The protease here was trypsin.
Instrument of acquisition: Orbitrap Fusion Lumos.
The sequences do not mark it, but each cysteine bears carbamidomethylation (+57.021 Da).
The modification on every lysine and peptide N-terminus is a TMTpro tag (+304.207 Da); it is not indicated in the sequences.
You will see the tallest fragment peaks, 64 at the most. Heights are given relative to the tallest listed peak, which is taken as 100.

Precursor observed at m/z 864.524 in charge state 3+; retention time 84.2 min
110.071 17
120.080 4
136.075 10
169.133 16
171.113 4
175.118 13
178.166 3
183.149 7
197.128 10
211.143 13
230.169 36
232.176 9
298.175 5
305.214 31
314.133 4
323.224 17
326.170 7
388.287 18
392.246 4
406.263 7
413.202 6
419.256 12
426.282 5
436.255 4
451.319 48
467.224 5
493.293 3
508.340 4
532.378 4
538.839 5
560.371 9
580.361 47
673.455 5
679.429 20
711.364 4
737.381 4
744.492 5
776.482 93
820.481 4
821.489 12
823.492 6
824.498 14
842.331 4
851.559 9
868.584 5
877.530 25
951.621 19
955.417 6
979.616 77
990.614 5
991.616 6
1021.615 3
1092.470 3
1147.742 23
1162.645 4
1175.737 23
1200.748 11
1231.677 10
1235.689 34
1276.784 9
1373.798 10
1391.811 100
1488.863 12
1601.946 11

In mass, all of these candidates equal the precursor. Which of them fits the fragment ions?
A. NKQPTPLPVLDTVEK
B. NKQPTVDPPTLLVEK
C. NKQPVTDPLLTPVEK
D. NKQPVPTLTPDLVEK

C, i.e. NKQPVTDPLLTPVEK. Matched b and y ions by option: 8 for A, 12 for B, 17 for C and 9 for D.

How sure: firm
Marked peaks: {"int(PV-CO)": 169.13, "int(PL-CO)": 183.15, "int(PV)": 197.13, "int(PL)": 211.14, "int(PVT)": 298.18, "tag ion": 305.21, "int(TDP)": 314.13, "int(DPL)": 326.17, "int(PVTD)": 413.20, "b1": 419.26, "b2^2": 426.28, "y1": 451.32, "b4^2": 538.84, "y2": 580.36, "y3": 679.43, "y4": 776.48, "b2": 851.56, "y5": 877.53, "a3": 951.62, "b3": 979.62, "y6": 990.61, "y6 iso1": 991.62, "a5": 1147.74, "b5": 1175.74, "y8": 1200.75, "b6": 1276.78, "b7-H2O": 1373.80, "b7": 1391.81, "b8": 1488.86, "b9": 1601.95}